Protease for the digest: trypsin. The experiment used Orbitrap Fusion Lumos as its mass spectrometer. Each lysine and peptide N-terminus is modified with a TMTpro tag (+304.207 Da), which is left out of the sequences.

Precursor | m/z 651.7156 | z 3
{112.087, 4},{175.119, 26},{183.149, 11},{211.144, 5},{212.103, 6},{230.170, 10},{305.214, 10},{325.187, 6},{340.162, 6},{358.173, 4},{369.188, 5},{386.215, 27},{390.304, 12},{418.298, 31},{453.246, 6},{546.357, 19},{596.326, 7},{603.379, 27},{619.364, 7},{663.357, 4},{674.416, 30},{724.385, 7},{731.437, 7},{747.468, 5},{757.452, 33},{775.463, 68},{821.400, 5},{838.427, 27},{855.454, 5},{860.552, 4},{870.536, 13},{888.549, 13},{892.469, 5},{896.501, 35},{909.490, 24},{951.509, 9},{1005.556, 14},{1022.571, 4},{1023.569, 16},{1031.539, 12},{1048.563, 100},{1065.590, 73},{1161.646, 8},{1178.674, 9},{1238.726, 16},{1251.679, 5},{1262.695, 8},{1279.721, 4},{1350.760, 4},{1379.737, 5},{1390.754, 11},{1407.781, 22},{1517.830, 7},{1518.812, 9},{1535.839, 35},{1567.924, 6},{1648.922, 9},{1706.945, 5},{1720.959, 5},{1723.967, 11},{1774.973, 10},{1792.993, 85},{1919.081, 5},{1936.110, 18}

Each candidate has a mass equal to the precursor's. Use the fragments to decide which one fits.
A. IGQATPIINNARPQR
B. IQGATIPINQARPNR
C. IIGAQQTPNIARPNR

Option B: IQGATIPINQARPNR.

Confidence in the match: very strong, 99%
Identified fragments: {"112.087": "imm. R-NH3", "175.119": "y1", "183.149": "internal IP-CO", "211.144": "internal IP", "212.103": "internal PN", "305.214": "whole tag", "325.187": "internal PIN", "358.173": "internal QGAT", "369.188": "y3-NH3", "386.215": "y3", "390.304": "a1", "418.298": "b1", "453.246": "internal PINQ", "546.357": "b2", "596.326": "y5-NH3", "603.379": "b3", "674.416": "b4", "724.385": "y6-NH3", "747.468": "a5", "757.452": "b5-H2O", "775.463": "b5", "838.427": "y7-NH3", "855.454": "y7", "860.552": "a6", "870.536": "b6-H2O", "888.549": "b6", "951.509": "y8-NH3", "1048.563": "y9-NH3", "1065.590": "y9", "1161.646": "y10-NH3", "1178.674": "y10", "1262.695": "y11-NH3", "1279.721": "y11", "1350.760": "y12", "1390.754": "y13-NH3", "1407.781": "y13", "1517.830": "y14-H2O", "1518.812": "y14-NH3", "1535.839": "y14", "1567.924": "b12"}